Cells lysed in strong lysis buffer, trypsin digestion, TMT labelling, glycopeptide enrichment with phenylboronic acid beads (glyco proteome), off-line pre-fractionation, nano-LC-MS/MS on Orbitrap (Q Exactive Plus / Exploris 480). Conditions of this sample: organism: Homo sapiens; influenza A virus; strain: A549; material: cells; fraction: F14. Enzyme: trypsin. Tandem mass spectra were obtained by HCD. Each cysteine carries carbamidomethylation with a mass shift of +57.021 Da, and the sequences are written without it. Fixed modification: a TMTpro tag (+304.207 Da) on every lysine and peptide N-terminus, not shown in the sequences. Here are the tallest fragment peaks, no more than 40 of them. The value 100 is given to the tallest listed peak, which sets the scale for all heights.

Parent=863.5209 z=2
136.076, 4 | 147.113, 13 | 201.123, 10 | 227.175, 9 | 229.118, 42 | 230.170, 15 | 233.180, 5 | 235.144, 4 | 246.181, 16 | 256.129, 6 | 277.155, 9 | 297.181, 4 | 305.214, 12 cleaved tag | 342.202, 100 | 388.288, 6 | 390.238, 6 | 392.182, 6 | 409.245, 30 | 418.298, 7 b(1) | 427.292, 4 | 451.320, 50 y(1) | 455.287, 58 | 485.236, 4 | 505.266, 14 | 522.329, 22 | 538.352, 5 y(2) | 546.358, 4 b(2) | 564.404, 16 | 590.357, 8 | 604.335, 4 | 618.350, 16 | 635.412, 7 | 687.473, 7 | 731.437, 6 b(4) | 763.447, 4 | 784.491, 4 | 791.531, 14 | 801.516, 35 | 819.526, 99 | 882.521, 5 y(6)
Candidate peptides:
#1 LQANISTGVSK (prob. 90%)
Modifications: only the fixed ones; Elemental formula: C63[13C]14H134N16[15N]4O23; Calculated mass: 1725.0282 Da; Explained intensity: 13%; Bonds covered: 6 of 10; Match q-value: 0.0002; Species: Homo sapiens; Measured neutral mass: 1725.027 Da; Residues the ladder does not order: A3-N4, S6-V9